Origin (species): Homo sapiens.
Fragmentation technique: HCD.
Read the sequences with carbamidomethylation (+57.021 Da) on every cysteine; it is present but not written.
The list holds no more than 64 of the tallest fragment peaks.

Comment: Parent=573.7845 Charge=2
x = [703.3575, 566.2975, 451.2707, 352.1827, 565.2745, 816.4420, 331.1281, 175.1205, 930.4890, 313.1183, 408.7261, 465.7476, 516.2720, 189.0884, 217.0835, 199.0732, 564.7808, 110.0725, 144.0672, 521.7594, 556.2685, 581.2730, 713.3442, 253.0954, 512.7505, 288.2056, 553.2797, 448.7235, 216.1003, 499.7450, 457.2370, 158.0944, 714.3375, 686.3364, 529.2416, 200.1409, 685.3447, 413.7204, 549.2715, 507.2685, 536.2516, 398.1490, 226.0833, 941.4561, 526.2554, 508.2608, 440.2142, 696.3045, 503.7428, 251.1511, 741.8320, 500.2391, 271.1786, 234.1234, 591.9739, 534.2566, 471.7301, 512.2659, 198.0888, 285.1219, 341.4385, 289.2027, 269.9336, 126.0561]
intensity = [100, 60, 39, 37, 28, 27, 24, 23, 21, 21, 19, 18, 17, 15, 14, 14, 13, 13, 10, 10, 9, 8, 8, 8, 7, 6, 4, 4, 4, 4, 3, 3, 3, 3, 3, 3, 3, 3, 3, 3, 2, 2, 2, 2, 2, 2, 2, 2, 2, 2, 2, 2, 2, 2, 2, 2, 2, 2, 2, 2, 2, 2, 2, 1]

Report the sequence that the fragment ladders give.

In neutral form, the 2+ precursor at m/z 573.7845 has a mass of 1145.554 Da.

y ladder, read from the C-terminal end, beginning with water plus a proton (19.018):
y1 175.1205: +156.1027 = R
y2 288.2056: +113.0851 = L/I
y3 451.2707: +163.0651 = Y
y4 566.2975: +115.0268 = D
y5 703.3575: +137.0600 = H
y6 816.4420: +113.0845 = L/I
y7 930.4890: +114.0470 = N
Last y ion to MH+: 216.07 = a gap (could be D + T, or E + S, in either order)

Reading the b ions from the N-terminus, with a proton (1.007) as the start:
b2 217.0835: +216.0762 = a gap (could be D + T, or E + S, in either order)
b3 331.1281: +114.0446 = N
b5 581.2730: +250.1449 = a gap (could be H + L/I, in either order)
b6 696.3045: +115.0315 = D
Delta mass, final b ion to full peptide (MH+ minus water): 432.25 = a gap that this step does not resolve

What the steps support is <gap 216.0762>NLHDYLR; they leave the rest open. L is written for L/I.

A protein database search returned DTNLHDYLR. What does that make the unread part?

Gap 216.0762 -> DT (216.075)
Calculated mass 1145.547 Da; observed 1145.554 Da.

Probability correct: 99%
Identified fragments: imm H (110.07), y1-NH3 (158.09), y1 (175.12), a2 (189.09), internal TN-H2O (198.09), b2-H2O (199.07), internal TN (216.10), b2 (217.08), internal LH (251.15), internal HD (253.10), y2-NH3 (271.18), y2 (288.21), b3-H2O (313.12), b3 (331.13), y5(2+) (352.18), y6(2+) (408.73), y3 (451.27), y7-NH3(2+) (457.24), y7(2+) (465.75), y8-H2O(2+) (507.27), y8(2+) (516.27), internal LHDY (529.24), y4-NH3 (549.27), a5 (553.28), p-H2O(2+) (564.78), p-NH3(2+) (565.27), y4 (566.30), b5 (581.27), y5-H2O (685.34), y5-NH3 (686.34), b6 (696.30), y5 (703.36), y6 (816.44), y7 (930.49)